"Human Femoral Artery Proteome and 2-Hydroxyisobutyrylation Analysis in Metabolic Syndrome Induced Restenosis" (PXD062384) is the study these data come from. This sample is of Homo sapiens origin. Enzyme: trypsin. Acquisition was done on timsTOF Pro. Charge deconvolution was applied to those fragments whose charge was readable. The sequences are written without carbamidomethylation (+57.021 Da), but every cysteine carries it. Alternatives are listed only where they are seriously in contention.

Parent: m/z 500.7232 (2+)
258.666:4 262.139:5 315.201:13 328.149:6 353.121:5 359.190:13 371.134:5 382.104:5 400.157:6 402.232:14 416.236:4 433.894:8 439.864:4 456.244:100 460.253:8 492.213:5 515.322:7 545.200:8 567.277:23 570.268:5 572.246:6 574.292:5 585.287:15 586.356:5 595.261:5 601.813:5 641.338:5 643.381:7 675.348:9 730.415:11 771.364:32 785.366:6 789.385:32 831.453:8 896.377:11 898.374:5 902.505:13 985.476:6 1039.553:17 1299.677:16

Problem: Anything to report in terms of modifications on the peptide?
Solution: None to report.

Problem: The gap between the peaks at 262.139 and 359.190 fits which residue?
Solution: The residue matching the gap of 97.051 is proline (P), residue mass 97.053.

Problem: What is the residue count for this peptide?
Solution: 8 residues in total.

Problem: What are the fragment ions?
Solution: 262.139 is y2; 359.190 is y3; 456.244 is y4; 585.287 is y5; 771.364 is y6; 545.200 is b4; 567.277 is y5-H2O

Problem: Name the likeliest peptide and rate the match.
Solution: NDWEPPDK 0.99